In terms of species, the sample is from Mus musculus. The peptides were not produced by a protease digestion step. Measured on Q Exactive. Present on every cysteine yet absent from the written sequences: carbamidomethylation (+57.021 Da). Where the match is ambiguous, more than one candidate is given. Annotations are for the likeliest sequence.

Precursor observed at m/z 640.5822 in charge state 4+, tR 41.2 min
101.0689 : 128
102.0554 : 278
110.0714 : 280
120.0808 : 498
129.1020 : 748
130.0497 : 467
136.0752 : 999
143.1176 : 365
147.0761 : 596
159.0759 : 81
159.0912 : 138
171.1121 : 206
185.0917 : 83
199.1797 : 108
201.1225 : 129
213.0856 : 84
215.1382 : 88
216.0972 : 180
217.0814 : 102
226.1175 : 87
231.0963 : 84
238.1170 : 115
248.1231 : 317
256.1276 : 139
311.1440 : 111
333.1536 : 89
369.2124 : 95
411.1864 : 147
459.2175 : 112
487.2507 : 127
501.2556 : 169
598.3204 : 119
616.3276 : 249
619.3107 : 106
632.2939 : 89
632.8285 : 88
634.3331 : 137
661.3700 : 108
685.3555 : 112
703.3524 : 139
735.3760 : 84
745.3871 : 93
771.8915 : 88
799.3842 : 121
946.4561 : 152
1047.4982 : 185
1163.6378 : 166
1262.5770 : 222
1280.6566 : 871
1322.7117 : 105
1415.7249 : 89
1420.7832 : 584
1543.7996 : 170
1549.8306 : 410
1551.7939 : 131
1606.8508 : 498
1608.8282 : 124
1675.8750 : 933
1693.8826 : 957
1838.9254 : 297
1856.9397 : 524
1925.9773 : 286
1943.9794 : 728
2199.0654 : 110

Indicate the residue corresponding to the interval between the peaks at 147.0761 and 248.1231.
They sit 101.0470 apart, and that matches threonine (T) (residue mass 101.0477).

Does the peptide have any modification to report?
Modifications to report: none.

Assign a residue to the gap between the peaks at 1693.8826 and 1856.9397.
Gap of 163.0571 observed, consistent with residue mass 163.0633 for tyrosine (Y).

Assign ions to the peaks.
101.07 imm. Q, 102.06 imm. E, 110.07 imm. H, 130.05 y1-NH3, 136.08 imm. Y, 143.12 a2, 147.08 y1, 159.08 internal-TG, 171.11 b2, 185.09 internal-SP, 201.12 internal-LS, 215.14 internal-IT, 231.10 y2-NH3, 238.12 internal-PSA-H2O, 248.12 y2, 256.13 internal-PSA, 369.21 internal-PSAL, 598.32 y6-H2O, 616.33 y6, 661.37 b12 2+, 685.36 y7-H2O, 703.35 y7, 1163.64 b10, 1420.78 b13, 1549.83 b14, 1606.85 b15, 1675.88 b16-H2O, 1693.88 b16, 1838.93 b17-H2O, 1856.94 b17, 1925.98 b18-H2O, 1943.98 b18

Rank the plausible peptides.
1. VARLSKEEHITGVEGSYSPSALTQ - 0.99

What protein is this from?
Demilune cell and parotid protein 3 (Dcpp3, L7N259), residues 81 to 104.

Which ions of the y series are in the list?
y1, y2, y6 and y7.

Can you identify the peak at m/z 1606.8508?
The peak at m/z 1606.8508 is assigned to b15, which represents the first 15 residues (VARLSKEEHITGVEG), charge 1+.